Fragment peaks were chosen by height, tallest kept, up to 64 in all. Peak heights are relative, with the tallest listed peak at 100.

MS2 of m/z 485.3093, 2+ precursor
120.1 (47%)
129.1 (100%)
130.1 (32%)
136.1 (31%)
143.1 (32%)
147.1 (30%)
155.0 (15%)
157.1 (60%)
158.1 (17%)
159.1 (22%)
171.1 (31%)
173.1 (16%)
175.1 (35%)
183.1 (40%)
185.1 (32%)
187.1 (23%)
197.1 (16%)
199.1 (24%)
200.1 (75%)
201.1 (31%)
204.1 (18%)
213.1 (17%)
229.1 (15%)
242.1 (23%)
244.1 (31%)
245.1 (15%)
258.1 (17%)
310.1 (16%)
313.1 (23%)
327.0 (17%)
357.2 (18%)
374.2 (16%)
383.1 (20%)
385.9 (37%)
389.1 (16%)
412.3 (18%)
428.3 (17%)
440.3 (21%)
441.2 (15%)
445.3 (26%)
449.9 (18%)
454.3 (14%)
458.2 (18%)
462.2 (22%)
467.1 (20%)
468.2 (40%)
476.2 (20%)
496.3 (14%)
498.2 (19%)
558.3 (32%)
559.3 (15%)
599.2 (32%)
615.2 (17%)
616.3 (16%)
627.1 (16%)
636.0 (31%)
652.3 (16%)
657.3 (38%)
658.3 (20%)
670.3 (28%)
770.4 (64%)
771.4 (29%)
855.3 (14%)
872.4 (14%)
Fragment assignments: 147.1 [y1+ +K] | 374.2 [y3+ +QV] | 445.3 [y4+ +A] | 558.3 [y5+ +I] | 657.3 [y6+ +V] | 770.4 [y7+ +I] | 385.9 [y7++] | 449.9 [y8++ +Q] | 200.1 [b2+ +AQ] | 313.1 [b3+ +I] | 412.3 [b4+ +V] | 129.1 [y1-H2O+] | 229.1 [y2-NH3+] | 357.2 [y3-NH3+] | 183.1 [b2-NH3+] | 476.2 [prec-H2O++] | 559.3 [y5+ iso1] | 658.3 [y6+ iso1] | 771.4 [y7+ iso1]
Plausible peptides:
- AQIVIAQVK (prob. 0.99)
Chemical formula: C44H80N12O12
Monoisotopic mass: 968.6019 Da
Mass error: +2.2 ppm
Matched intensity: 38%
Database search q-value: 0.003
From protein: PDZ domain-containing protein (A0A913YDQ7)
Residues: 2093-2101
Protein's organism: Exaiptasia diaphana
Precursor neutral mass: 968.604 Da

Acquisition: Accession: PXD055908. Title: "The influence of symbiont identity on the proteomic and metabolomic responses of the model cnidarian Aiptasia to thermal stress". Source organism: Exaiptasia diaphana. Sample conditions: material: host tissue fraction (symbionts removed). Protein cleavage by trypsin. The mass spectrometer used was Orbitrap Fusion Lumos, with HCD as the fragmentation method. Fragments were measured at unit resolution, so match them within 0.5 m/z.